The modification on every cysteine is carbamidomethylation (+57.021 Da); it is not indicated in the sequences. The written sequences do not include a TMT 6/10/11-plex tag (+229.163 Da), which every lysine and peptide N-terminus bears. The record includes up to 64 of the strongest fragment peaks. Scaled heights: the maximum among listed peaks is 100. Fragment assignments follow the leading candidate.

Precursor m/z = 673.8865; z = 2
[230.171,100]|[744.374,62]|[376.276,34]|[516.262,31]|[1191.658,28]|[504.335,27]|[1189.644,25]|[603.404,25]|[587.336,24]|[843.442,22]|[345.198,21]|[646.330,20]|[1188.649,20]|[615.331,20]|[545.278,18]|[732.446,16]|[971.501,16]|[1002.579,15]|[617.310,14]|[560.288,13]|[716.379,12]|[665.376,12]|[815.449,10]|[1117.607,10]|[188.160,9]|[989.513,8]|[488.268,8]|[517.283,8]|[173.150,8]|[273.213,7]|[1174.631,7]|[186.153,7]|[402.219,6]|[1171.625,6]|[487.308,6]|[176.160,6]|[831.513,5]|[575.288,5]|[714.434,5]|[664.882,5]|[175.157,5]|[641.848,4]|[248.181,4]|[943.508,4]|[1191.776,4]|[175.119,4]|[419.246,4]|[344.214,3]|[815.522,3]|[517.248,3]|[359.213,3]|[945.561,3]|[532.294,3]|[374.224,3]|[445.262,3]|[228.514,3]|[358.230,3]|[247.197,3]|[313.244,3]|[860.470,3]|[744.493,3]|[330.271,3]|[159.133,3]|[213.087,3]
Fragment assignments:
tag ion	230.17
b5	744.37
y1	376.28
b3	516.26
y2	504.34
y3	603.40
a4	587.34
b6	843.44
b1	345.20
b4	615.33
y4	732.45
b7	971.50
y7	1002.58
a5	716.38
precursor-NH3++	665.38
a6	815.45
a3	488.27
b2	402.22
y2-NH3	487.31
y5	831.51
y4-H2O	714.43
precursor-H2O++	664.88
a7	943.51
y6	945.56
a2	374.22
Best candidate: DGNVEVQK
P(correct): 0.99
Other possibilities: -
Modifications: only the fixed ones; Calculated mass: 1345.7607 Da; Error: -1.7 ppm; Matched intensity: 63%; Bonds covered: 7 of 7; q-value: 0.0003; Taxon: Saccharomyces cerevisiae; Measured neutral mass: 1345.758 Da; Residues the ladder does not order: none

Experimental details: Sample source (organism): Saccharomyces cerevisiae. Conditions of this sample: strain: BY4743 (diploid); material: isolated nuclei. Digested with trypsin. The instrument was Q Exactive.